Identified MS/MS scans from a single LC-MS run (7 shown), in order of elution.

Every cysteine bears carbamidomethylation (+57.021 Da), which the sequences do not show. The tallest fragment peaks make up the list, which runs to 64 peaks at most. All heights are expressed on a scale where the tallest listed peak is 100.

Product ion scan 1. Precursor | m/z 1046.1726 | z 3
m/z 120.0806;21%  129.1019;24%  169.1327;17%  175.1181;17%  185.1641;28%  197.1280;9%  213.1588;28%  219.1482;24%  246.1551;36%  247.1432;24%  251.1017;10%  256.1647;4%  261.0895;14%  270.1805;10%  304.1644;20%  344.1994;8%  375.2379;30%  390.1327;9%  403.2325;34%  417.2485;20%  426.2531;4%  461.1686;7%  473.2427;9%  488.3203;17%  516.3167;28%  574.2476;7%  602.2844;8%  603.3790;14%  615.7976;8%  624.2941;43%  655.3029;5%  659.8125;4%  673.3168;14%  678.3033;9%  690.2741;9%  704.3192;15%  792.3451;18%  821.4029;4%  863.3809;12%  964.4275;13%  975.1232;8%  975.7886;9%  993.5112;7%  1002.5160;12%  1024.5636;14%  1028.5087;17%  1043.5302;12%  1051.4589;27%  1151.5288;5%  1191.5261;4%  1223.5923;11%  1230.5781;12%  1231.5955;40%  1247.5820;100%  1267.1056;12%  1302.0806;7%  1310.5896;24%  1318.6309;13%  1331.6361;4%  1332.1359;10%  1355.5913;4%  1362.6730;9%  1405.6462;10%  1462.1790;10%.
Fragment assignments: 175.1181 is y1 | 246.1551 is y2 | 678.3033 is y6 | 792.3451 is y7 | 863.3809 is y8 | 964.4275 is y9 | 1051.4589 is y10 | 1247.5820 is y12 | 624.2941 is y12 2+ | 659.8125 is y13 2+ | 1405.6462 is y14 | 1310.5896 is y26 2+ | 247.1432 is b2 | 304.1644 is b3 | 403.2325 is b4 | 516.3167 is b5 | 574.2476 is y5-NH3 | 1302.0806 is y26-NH3 2+ | 219.1482 is a2 | 375.2379 is a4 | 488.3203 is a5 | 169.1327 is int PV-CO | 185.1641 is int VI-CO | 197.1280 is int PV | 213.1588 is int VI | 256.1647 is int VGV | 270.1805 is int GVI | 120.0806 is imm F
Top hit: FVGVIPQYHSSVNSAGSSAPVSTANSTEDAR with an M+1 precursor
Certainty: good, 90%
PTMs: none
Matched intensity: 61%
Backbone bonds with an ion: 14 of 30
Protein's organism: Homo sapiens

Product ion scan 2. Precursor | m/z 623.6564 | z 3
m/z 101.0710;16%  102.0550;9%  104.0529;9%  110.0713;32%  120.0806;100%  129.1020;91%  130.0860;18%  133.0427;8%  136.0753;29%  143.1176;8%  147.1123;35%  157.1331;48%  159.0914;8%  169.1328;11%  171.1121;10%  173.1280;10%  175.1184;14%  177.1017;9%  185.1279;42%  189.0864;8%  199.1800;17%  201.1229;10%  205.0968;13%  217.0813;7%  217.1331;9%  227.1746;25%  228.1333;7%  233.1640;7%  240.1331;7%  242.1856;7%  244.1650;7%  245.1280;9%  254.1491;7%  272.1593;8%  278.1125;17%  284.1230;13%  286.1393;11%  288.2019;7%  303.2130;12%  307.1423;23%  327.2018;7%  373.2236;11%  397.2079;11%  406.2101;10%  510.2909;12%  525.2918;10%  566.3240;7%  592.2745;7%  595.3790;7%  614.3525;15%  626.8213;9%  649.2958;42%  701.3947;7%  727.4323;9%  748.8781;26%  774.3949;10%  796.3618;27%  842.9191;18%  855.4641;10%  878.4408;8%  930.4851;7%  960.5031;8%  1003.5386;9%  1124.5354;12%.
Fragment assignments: 147.1123 is y1 | 307.1423 is y2 | 406.2101 is y3 | 592.2745 is y5 | 649.2958 is y6 | 796.3618 is y7 | 1124.5354 is y11 | 626.8213 is y12 2+ | 748.8781 is y14 2+ | 842.9191 is y16 2+ | 878.4408 is y17 2+ | 185.1279 is b2 | 272.1593 is b3 | 960.5031 is b10 | 129.1020 is y1-H2O | 130.0860 is y1-NH3 | 254.1491 is b3-H2O | 157.1331 is a2 | 244.1650 is a3 | 177.1017 is int FG-CO | 189.0864 is int ST | 205.0968 is int FG | 217.1331 is int PF-CO | 245.1280 is int PF | 286.1393 is int STP | 373.2236 is int PFK | 102.0550 is imm E | 120.0806 is imm F | 133.0427 is imm C(cam)
Top hit: LASTPFKGGTLFGGEVCK
Certainty: firm, 99%
PTMs: only the fixed ones
Matched intensity: 61%
Backbone bonds with an ion: 13 of 17
Protein's organism: Homo sapiens

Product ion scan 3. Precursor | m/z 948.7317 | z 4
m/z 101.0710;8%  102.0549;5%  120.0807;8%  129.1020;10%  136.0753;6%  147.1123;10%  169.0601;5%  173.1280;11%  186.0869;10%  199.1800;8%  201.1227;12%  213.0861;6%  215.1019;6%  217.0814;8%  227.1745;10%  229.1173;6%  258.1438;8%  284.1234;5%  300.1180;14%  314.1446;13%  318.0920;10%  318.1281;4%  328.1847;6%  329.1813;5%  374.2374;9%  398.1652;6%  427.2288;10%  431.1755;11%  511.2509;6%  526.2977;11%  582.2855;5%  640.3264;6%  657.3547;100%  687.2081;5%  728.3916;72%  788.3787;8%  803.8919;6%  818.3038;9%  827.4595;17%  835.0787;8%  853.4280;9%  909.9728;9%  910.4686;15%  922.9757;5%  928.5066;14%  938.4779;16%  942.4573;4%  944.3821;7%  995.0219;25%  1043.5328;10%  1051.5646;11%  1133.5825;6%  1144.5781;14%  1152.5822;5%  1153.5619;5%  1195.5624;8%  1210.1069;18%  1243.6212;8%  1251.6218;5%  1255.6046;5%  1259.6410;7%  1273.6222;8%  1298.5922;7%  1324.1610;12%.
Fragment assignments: 147.1123 is y1 | 374.2374 is y3 | 657.3547 is y6 | 329.1813 is y6 2+ | 728.3916 is y7 | 827.4595 is y8 | 928.5066 is y9 | 1043.5328 is y10 | 1144.5781 is y11 | 1273.6222 is y12 | 186.0869 is b2 | 314.1446 is b3 | 427.2288 is b4 | 526.2977 is b5 | 788.3787 is b7 | 803.8919 is b14 2+ | 853.4280 is b15 2+ | 909.9728 is b16 2+ | 938.4779 is b17 2+ | 995.0219 is b18 2+ | 1051.5646 is b19 2+ | 1152.5822 is b21 2+ | 1210.1069 is b22 2+ | 1259.6410 is b23 2+ | 1324.1610 is b24 2+ | 129.1020 is y1-H2O | 640.3264 is y6-NH3 | 1255.6046 is y12-H2O | 169.0601 is b2-NH3 | 173.1280 is int LS-CO | 199.1800 is int IL-CO | 201.1227 is int LS | 215.1019 is int DV | 217.0814 is int TD | 227.1745 is int IL | 229.1173 is int VE | 284.1234 is int PGE | 300.1180 is int TDT-H2O | 318.0920 is int SDD | 318.1281 is int TDT | 328.1847 is int VEV | 398.1652 is int PGEN | 431.1755 is int LSDD | 511.2509 is int PGENL | 101.0710 is imm Q | 102.0549 is imm E | 910.4686 is b16 2+ iso1
Top hit: GQQLVMMPNKHNVEVLGILSDDVETDTVAPGENLK with an M+1 precursor
Certainty: good, 90%
PTMs: none
Matched intensity: 85%
Backbone bonds with an ion: 22 of 34
Protein's organism: Homo sapiens

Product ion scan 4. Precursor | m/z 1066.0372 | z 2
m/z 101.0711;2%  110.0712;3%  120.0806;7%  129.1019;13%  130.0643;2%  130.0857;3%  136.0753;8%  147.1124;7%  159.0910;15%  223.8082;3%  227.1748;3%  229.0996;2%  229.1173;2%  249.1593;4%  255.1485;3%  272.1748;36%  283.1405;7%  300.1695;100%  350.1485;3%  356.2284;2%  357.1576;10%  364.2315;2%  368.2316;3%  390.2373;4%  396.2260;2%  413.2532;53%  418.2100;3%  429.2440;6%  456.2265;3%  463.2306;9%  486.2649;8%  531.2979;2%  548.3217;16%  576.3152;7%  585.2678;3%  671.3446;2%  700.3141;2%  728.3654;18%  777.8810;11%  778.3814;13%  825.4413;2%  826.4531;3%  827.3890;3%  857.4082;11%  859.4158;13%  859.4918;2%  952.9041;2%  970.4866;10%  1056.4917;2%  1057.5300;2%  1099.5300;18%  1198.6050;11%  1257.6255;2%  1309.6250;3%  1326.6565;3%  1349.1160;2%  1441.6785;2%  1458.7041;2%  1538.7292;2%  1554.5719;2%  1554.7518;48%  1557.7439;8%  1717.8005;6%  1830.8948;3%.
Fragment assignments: 147.1124 is y1 | 429.2440 is y4 | 486.2649 is y5 | 671.3446 is y7 | 728.3654 is y8 | 857.4082 is y9 | 970.4866 is y10 | 1099.5300 is y11 | 1198.6050 is y12 | 1326.6565 is y13 | 1554.7518 is y15 | 777.8810 is y15 2+ | 1717.8005 is y16 | 859.4158 is y16 2+ | 1830.8948 is y17 | 300.1695 is b2 | 413.2532 is b3 | 576.3152 is b4 | 129.1019 is y1-H2O | 130.0857 is y1-NH3 | 1309.6250 is y13-NH3 | 272.1748 is a2 | 548.3217 is a4 | 227.1748 is int LL | 229.0996 is int PM | 229.1173 is int VE | 283.1405 is int QGP | 357.1576 is int PMQ | 390.2373 is int LLY | 456.2265 is int PMQV | 585.2678 is int PMQVE | 101.0711 is imm Q | 136.0753 is imm Y | 159.0910 is imm W | 778.3814 is y15 2+ iso1
Top hit: WLLYPMQVELEGGQGPGQK with an M+1 precursor
Certainty: good, 90%
PTMs: none
Matched intensity: 85%
Backbone bonds with an ion: 13 of 18
Protein's organism: Homo sapiens

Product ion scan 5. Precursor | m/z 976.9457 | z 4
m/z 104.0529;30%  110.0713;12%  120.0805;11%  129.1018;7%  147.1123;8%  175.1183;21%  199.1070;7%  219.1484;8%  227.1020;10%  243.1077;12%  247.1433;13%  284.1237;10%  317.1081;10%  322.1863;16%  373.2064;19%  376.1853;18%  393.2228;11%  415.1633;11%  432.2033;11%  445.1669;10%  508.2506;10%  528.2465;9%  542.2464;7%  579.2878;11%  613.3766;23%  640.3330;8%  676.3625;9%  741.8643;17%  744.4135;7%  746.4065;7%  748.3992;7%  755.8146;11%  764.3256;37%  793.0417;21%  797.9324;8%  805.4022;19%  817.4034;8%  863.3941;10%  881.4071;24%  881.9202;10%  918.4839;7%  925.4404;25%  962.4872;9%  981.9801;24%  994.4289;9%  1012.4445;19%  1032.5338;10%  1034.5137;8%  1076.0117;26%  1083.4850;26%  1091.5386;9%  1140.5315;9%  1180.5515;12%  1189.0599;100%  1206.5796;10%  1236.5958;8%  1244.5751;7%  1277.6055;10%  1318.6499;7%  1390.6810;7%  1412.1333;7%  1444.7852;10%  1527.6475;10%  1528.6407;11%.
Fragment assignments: 175.1183 is y1 | 613.3766 is y5 | 744.4135 is y6 | 962.4872 is y8 | 1091.5386 is y9 | 1318.6499 is y11 | 817.4034 is y14 2+ | 881.9202 is y15 2+ | 925.4404 is y16 2+ | 981.9801 is y17 2+ | 1076.0117 is y19 2+ | 1140.5315 is y20 2+ | 1189.0599 is y21 2+ | 793.0417 is y21 3+ | 322.1863 is b3 | 508.2506 is b5 | 579.2878 is b6 | 881.4071 is b9 | 1012.4445 is b10 | 1083.4850 is b11 | 542.2464 is b11 2+ | 1527.6475 is b15 | 764.3256 is b15 2+ | 1180.5515 is y21-NH3 2+ | 1244.5751 is y22-NH3 2+ | 863.3941 is b9-H2O | 432.2033 is b9-H2O 2+ | 994.4289 is b10-H2O | 755.8146 is b15-NH3 2+ | 199.1070 is int PE-CO | 227.1020 is int PE | 243.1077 is int NQ | 284.1237 is int PEG | 317.1081 is int SDN | 415.1633 is int PEGM | 445.1669 is int SDNQ | 528.2465 is int PEGMI | 104.0529 is imm M | 110.0713 is imm H | 1528.6407 is b15 iso1
Top hit: ALHGEATNSMASDNQPEGMISESLDNLESMMPNKVR with an M+1 precursor
Certainty: good, 90%
PTMs: none
Matched intensity: 73%
Backbone bonds with an ion: 19 of 35
Protein's organism: Homo sapiens

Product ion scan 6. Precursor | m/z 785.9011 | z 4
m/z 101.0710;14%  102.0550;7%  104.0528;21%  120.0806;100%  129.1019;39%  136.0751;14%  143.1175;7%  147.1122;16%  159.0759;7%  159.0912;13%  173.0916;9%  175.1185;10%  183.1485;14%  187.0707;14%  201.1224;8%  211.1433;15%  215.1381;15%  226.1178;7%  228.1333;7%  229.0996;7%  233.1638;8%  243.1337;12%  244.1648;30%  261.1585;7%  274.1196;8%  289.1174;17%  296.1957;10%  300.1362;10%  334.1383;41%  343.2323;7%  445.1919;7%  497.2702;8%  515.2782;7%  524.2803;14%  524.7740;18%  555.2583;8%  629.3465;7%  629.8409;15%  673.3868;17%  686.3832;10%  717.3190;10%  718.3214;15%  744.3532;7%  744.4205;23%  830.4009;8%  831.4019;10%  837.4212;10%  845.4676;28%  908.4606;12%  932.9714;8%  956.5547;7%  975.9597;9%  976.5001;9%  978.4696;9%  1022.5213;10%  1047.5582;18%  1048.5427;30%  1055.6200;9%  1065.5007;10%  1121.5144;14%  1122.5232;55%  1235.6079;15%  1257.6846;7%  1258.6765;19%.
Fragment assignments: 147.1122 is y1 | 673.3868 is y6 | 744.4205 is y7 | 845.4676 is y8 | 976.5001 is y9 | 1047.5582 is y10 | 524.2803 is y10 2+ | 243.1337 is b2 | 445.1919 is b4 | 744.3532 is b6 | 932.9714 is b16 2+ | 129.1019 is y1-H2O | 515.2782 is y10-H2O 2+ | 215.1381 is a2 | 300.1362 is int PMA | 101.0710 is imm Q | 102.0550 is imm E | 104.0528 is imm M | 159.0912 is imm W
Top hit: LEDSLWVSLTDQHVQLPMAMTAENLAVK with an M+1 precursor
Certainty: good, 90%
PTMs: none
Matched intensity: 30%
Backbone bonds with an ion: 10 of 27
Protein's organism: Homo sapiens

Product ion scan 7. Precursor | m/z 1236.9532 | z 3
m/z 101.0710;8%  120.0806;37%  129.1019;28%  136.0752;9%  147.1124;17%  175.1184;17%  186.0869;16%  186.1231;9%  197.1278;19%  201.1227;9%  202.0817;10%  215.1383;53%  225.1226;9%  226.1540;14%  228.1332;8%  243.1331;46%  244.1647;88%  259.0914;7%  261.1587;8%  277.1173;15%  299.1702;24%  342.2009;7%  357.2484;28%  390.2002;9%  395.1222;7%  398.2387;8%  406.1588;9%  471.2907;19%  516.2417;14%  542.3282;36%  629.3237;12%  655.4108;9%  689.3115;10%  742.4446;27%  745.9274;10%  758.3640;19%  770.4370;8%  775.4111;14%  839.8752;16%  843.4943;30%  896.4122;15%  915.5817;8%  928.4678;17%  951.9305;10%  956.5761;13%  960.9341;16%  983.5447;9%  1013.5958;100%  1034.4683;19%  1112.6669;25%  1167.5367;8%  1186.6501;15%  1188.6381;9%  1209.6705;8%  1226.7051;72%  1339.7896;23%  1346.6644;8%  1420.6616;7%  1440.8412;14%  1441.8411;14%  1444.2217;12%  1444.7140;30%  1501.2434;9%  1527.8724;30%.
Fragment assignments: 147.1124 is y1 | 244.1647 is y2 | 357.2484 is y3 | 471.2907 is y4 | 542.3282 is y5 | 655.4108 is y6 | 742.4446 is y7 | 843.4943 is y8 | 956.5761 is y9 | 1013.5958 is y10 | 1112.6669 is y11 | 1226.7051 is y12 | 1339.7896 is y13 | 1440.8412 is y14 | 1527.8724 is y15 | 202.0817 is b2 | 516.2417 is b5 | 629.3237 is b6 | 758.3640 is b7 | 928.4678 is b9 | 1420.6616 is b13 | 839.8752 is b15 2+ | 896.4122 is b16 2+ | 960.9341 is b17 2+ | 1034.4683 is b18 2+ | 129.1019 is y1-H2O | 226.1540 is y2-H2O | 1209.6705 is y12-NH3 | 951.9305 is b17-H2O 2+ | 186.0869 is int AN | 186.1231 is int GK | 197.1278 is int LT-H2O | 201.1227 is int LS | 215.1383 is int LT | 225.1226 is int LE-H2O | 228.1332 is int IN | 243.1331 is int LE | 259.0914 is int EE | 261.1587 is int FL | 277.1173 is int EF | 299.1702 is int IAN | 390.2002 is int LEF | 406.1588 is int EFE | 120.0806 is imm F | 1441.8411 is y14 iso1
Top hit: SNEGKLEGLTDEFEELEFLSTINVGLTSIANLPK with an M+1 precursor
Certainty: good, 90%
PTMs: none
Matched intensity: 83%
Backbone bonds with an ion: 25 of 33
Protein's organism: Homo sapiens

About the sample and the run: Species of origin: Homo sapiens. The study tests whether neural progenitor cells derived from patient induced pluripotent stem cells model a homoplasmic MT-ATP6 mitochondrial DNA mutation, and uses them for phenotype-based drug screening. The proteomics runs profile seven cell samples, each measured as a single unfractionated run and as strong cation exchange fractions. Sample conditions: method: strong cation exchange fractionation; extract: strong cation exchange peptide fraction; fraction: SCX fraction X. Digest: trypsin. Ion dissociation was performed by HCD.